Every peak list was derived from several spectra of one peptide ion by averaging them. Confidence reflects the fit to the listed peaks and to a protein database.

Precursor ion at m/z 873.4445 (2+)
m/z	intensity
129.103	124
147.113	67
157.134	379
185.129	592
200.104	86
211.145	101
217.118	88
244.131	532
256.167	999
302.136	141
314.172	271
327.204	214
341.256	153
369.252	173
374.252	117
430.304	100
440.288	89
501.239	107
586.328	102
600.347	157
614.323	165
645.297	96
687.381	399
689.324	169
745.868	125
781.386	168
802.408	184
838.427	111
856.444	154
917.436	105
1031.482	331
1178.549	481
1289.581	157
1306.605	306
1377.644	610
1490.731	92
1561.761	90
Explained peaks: 256.167 is b3, 1377.644 is y12, 185.129 is b2, 1178.549 is y10, 687.381 is y6, 157.134 is a2, 1031.482 is y9, 1306.605 is y11, 802.408 is y7, 369.252 is b4, 689.324 is y12++, 781.386 is y14++, 600.347 is y5, 1289.581 is y11-NH3, 341.256 is a4, 745.868 is y13++, 129.103 is y1-H2O, 374.252 is y3, 917.436 is y8, 645.297 is y11-NH3++, 1490.731 is y13, 1561.761 is y14, 440.288 is b5, 200.104 is int. AQ, 147.113 is y1
Likeliest peptide: AIAIAQFNDDSPEARK
Posterior probability: 0.99
Modified residues: none | Share of listed intensity explained: 75% | Protein: Protein SopA (sopA, P62556) | Order not fixed by the main ion series: A1-I2, P12-E13, A14-R15

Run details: Sample source (organism): Escherichia coli. Fragmented using HCD.